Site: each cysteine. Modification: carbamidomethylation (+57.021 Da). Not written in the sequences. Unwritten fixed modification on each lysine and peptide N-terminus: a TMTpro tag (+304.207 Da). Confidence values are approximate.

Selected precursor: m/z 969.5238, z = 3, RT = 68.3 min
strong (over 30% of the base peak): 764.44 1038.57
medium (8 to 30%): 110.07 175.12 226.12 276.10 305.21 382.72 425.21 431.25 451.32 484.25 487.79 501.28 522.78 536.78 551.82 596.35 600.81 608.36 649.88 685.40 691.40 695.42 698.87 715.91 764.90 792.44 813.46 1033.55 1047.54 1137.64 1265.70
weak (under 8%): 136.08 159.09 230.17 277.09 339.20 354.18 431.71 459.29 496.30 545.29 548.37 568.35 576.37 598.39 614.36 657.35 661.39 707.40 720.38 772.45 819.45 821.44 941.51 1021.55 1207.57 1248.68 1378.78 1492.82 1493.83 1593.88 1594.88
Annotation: 175.12 = y1+, 501.28 = y4+, 614.36 = y5+, 685.40 = y6+, 813.46 = y7+, 941.51 = y8+, 1038.57 = y9+, 1137.64 = y10+, 1265.70 = y11+, 1378.78 = y12+, 1492.82 = y13+, 1593.88 = y14+, 459.29 = b2+, 596.35 = b3+, 695.42 = b4+, 431.71 = b5++, 536.78 = b7++, 600.81 = b8++, 657.35 = b9++, 764.90 = b11++, 821.44 = b12++, 484.25 = y4-NH3+, 1021.55 = y9-NH3+, 1248.68 = y11-NH3+, 339.20 = b4-H2O++, 764.44 = b5-H3PO4+, 382.72 = b5-H3PO4++, 431.25 = b6-H3PO4++, 487.79 = b7-H3PO4++, 551.82 = b8-H3PO4++, 608.36 = b9-H3PO4++, 698.87 = b10-H2O++, 715.91 = b11-H3PO4++, 772.45 = b12-H3PO4++, 568.35 = a3+, 226.12 = internal PQ, 354.18 = internal PQQ, 425.21 = internal PQQA, 110.07 = imm. H, 305.21 = intact tag, 1493.83 = y13+ 13C, 1594.88 = y14+ 13C
Top candidate: PGHVS[Phospho]PLQLTNIQVPQQALPTQR (0.99)
Modified residues: phosphorylation on S5; Chemical formula: C119[13C]7H210N35[15N]2O39P; Share of listed intensity explained: 75%; Backbone bonds with an ion: 18 of 22; Protein match: MHC class II regulatory factor RFX1 (RFX1, P22670); Position in protein: 155-177; Order not shown by the fragments: P1-G2, P6-L7, P20-Q22

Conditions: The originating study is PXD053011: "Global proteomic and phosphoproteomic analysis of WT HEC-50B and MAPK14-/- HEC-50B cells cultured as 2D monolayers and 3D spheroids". Taxon: Homo sapiens. Conditions of this sample: strain: HEC-50B; material: cells; time: 12 days culture; extract: phosphopeptides (Fe-NTA enrichment); mixed conditions: wild type and MAPK14 knockout, 2D monolayer and 3D spheroid; fraction: 2. Cleaved with trypsin. Instrument used: Orbitrap Exploris 480. Fragmentation used: HCD.